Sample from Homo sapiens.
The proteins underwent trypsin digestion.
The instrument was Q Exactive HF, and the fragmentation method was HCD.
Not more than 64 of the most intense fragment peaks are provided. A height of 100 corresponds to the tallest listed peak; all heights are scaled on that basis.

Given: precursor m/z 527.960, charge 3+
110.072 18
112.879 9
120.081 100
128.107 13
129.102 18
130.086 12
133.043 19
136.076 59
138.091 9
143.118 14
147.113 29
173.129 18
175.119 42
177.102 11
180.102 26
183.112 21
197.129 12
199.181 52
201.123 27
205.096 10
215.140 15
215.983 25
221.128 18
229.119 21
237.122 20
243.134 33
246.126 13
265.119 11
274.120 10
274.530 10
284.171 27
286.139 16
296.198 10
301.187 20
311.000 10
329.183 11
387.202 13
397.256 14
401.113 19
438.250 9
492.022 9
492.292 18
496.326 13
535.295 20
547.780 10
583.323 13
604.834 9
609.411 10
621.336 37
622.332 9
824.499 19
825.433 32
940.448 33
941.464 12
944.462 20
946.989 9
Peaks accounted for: imm H 110.072 | y1-H2O 129.102 | y1-NH3 130.086 | imm C(cam) 133.043 | y1 147.113 | a2 199.181 | y2 284.171 | y3 397.256 | y4 496.326 | y10-H2O^2 604.834 | y5 609.411 | y7 824.499
Potential peptides:
#1 LIEEC[Carbamidomethyl]ISQIVLHK, probability 98%
Molecular formula: C70H120N18O21S
Calculated mass: 1580.8596 Da
Bonds covered: 6 of 12
Protein: Protein diaphanous homolog 1 (DIAPH1, O60610)
Protein's organism: Homo sapiens
Precursor neutral mass: 1580.858 Da